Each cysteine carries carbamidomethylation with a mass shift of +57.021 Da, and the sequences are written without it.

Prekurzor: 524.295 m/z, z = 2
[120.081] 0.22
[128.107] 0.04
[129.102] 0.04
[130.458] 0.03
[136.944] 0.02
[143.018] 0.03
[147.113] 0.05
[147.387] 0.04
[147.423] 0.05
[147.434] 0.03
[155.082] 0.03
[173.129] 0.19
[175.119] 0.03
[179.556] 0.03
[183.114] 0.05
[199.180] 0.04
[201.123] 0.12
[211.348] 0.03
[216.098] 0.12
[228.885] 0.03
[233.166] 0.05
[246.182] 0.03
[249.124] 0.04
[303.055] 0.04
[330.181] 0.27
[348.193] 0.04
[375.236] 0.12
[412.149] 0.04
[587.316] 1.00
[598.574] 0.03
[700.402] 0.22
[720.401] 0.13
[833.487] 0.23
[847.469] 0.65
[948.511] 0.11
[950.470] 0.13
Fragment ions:
y1 +R: 175.12
y3 +TV: 375.24
y5 +PD: 587.32
y6 +L: 700.40
y7 +F: 847.47
y8 +T: 948.51
b2 +VT: 201.12
b3 +F: 348.19
b2-H2O: 183.11
b3-H2O: 330.18
a2: 173.13
internal TF: 249.12
F immonium: 120.08
Hits:
#1 VTFLPDTVR [very strong, 99%]
Modified residues: none; Formula: C48H78N12O14; Calculated mass: 1046.5760 Da; Matched intensity: 70%; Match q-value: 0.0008; Precursor neutral mass: 1046.575 Da

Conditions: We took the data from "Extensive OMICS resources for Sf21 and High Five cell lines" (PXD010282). Species listed for the study: Spodoptera frugiperda and Trichoplusia ni. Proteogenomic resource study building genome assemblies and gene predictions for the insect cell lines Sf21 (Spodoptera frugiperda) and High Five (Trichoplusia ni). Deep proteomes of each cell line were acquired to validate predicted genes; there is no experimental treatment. Recorded for this sample: strain: High Five; material: cells; extract: tryptic peptides, high pH reversed-phase prefractionated; method: MaxQuant Andromeda peak list, HCD FTMS. Digestion: trypsin. Where isotope peaks gave a fragment's charge, it was converted to its singly charged m/z.